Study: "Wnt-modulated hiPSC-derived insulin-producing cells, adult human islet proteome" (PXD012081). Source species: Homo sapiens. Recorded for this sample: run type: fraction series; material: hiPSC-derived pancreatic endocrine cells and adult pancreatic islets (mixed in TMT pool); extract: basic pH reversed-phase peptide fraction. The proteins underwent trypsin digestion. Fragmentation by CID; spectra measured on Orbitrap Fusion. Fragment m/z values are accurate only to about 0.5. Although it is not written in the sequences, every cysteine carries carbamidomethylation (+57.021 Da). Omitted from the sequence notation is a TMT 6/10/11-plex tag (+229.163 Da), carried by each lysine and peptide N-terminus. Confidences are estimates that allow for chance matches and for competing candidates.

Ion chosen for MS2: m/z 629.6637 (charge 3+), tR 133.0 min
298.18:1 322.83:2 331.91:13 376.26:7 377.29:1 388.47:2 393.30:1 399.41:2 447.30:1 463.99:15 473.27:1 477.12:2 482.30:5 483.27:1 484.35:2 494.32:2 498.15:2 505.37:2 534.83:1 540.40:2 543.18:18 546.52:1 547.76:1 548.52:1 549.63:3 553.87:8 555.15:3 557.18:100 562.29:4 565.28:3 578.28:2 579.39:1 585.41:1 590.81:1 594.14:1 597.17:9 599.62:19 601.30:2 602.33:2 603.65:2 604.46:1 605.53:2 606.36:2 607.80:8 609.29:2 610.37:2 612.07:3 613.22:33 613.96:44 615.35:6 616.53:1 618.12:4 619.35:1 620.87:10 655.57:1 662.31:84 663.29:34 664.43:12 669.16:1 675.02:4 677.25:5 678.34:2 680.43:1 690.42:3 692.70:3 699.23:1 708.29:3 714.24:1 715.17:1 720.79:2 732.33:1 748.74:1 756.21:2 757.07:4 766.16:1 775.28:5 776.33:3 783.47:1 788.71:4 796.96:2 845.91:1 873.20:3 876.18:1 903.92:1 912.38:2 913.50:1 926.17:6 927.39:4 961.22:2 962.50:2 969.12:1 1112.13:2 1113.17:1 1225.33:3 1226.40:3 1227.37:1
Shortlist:
- HDFPAEWIPATFAR 0.99
Mods: only the fixed ones
Molecular formula: C87[13C]4H128N21[15N]O22
Precursor error: +0.8 ppm
Backbone bonds with an ion: 5 of 13
Precursor neutral mass: 1885.969 Da
Stretches of unproven order: H1-D2, F3-W7, T11-R14
Peak assignments:
b(7)++ 557.18
y(6) 662.31
y(6) 13C 663.29
b(8)++ 613.22
b(6)++ or b(2)-H2O 463.99
y(6)++ 331.91
y(11)-H2O++ 620.87
b(2) 482.30
y(7) 775.28
b(4)-H2O 708.29
y(5) 565.28
y(7) 13C 776.33
y(4)-NH3 477.12
y(4) 494.32
b(2) 13C 483.27